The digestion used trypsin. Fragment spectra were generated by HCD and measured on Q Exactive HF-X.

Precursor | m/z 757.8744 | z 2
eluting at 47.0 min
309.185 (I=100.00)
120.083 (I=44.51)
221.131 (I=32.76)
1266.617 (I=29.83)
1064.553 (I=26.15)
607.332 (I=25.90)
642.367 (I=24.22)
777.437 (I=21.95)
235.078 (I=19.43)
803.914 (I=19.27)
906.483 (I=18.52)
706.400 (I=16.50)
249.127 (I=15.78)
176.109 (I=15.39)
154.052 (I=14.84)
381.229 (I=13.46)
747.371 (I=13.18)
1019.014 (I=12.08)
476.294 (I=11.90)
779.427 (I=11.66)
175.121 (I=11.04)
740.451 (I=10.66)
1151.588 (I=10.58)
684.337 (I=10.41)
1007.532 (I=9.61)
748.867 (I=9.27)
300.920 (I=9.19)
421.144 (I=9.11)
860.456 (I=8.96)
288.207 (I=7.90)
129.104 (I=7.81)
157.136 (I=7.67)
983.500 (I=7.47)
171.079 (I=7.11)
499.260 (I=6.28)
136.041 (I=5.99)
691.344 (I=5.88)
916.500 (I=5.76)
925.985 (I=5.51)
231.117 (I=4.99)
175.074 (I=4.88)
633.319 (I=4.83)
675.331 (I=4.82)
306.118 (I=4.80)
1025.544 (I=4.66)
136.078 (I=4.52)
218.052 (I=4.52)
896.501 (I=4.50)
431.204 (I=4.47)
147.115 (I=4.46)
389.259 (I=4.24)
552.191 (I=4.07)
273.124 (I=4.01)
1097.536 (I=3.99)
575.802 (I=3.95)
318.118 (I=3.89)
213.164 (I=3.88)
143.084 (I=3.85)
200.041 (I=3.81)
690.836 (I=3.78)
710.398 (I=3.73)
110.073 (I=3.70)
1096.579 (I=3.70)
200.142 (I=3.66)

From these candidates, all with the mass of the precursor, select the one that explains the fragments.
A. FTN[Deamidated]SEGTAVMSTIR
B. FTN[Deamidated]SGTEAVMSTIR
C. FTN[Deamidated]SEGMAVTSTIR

Choice B (FTN[Deamidated]SGTEAVMSTIR).

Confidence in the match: secure, 99%
Labelled peaks:
175.121 y1
288.207 y2
389.259 y3
476.294 y4
607.332 y5
706.400 y6
777.437 y7
906.483 y8
1007.532 y9
1064.553 y10
1151.588 y11
1266.617 y12
684.337 y13^2+
249.127 b2
675.331 y13-H2O^2+
231.117 b2-H2O
221.131 a2
748.867 p-H2O^2+
431.204 int. EAVM
120.083 immonium F